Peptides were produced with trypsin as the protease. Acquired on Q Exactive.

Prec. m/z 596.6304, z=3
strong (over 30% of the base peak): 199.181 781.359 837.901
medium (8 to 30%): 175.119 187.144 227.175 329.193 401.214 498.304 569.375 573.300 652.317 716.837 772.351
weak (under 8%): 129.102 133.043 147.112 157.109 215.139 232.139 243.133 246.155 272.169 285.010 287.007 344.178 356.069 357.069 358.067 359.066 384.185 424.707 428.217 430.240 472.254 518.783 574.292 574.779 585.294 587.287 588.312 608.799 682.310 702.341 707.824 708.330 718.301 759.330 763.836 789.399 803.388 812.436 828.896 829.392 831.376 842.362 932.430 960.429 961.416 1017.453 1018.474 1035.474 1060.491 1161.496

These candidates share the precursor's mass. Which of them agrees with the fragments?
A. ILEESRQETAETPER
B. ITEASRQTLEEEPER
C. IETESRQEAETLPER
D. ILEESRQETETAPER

The answer is D, ILEESRQETETAPER. How many b and y ions match? 12 for A, 5 for B, 5 for C and 14 for D.

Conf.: 99%
Annotated peaks:
157.11 y(1)-H2O
175.12 y(1)
199.18 a(2)
215.14 int LE-CO
227.18 b(2)
243.13 int LE
384.19 y(3)-NH3
401.21 y(3)
472.25 y(4)
573.30 y(5)
608.80 y(10)^2
652.32 y(11)^2
702.34 y(6)
708.33 y(12)-NH3^2
716.84 y(12)^2
772.35 y(13)-H2O^2
781.36 y(13)^2
803.39 y(7)
828.90 y(14)-H2O^2
829.39 y(14)-NH3^2
837.90 y(14)^2
932.43 y(8)
1060.49 y(9)